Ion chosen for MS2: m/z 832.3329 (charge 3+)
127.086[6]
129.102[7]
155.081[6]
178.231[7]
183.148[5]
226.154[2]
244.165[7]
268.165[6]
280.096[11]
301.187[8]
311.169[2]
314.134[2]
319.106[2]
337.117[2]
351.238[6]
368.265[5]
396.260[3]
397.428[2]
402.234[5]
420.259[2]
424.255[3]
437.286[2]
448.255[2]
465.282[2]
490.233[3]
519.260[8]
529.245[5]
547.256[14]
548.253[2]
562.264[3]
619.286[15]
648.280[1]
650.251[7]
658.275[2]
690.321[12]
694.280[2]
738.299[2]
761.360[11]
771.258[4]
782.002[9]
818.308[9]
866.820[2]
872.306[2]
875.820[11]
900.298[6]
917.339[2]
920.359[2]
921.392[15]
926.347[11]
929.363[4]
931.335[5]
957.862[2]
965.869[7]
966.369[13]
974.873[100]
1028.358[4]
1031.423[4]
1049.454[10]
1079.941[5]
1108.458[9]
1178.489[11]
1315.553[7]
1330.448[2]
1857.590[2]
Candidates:
1. C(+47.98)KGPLPTDC(+57.02)C(+57.02)HEQC(+57.02)AAGC(+57.02)TGPK 0.55
2. anything else 0.45
Precursor neutral mass: 2493.977 Da
Peaks accounted for: 127.09 GP-CO internal | 129.10 y(1)-H2O | 155.08 GP internal | 226.15 y(2)-H2O | 244.17 y(2) | 268.17 GPL internal | 280.10 b(2) | 301.19 y(3) | 314.13 PTD internal | 319.11 b(3)-H2O | 337.12 b(3) | 396.26 KGPL internal | 402.23 y(4) | 519.26 a(5) | 529.25 b(5)-H2O | 547.26 b(5) | 562.26 y(5) | 619.29 y(6) | 650.25 b(11)-H2O²⁺ | 658.28 y(12)²⁺ | 690.32 y(7) | 738.30 y(13)²⁺ | 761.36 y(8) | 771.26 PTDC(+57.02)C(+57.02)H internal | 782.00 y(21)³⁺ | 818.31 y(14)²⁺ | 866.82 y(15)-H2O²⁺ | 875.82 y(15)²⁺ | 917.34 y(16)-H2O²⁺ | 921.39 y(9) | 926.35 y(16)²⁺ | 965.87 y(17)-H2O²⁺ | 966.37 y(17)-NH3²⁺ | 974.87 y(17)²⁺ | 1031.42 y(18)²⁺ | 1049.45 y(10) | 1079.94 y(19)²⁺ | 1108.46 y(20)²⁺ | 1178.49 y(11) | 1315.55 y(12)

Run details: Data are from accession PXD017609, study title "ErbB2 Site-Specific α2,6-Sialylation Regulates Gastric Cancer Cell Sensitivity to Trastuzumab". The biological source of the sample is Homo sapiens. Recorded for this sample: material: ErbB2 immunoprecipitate, gel band. The digest was prepared with trypsin. Acquisition: HCD on Orbitrap Fusion.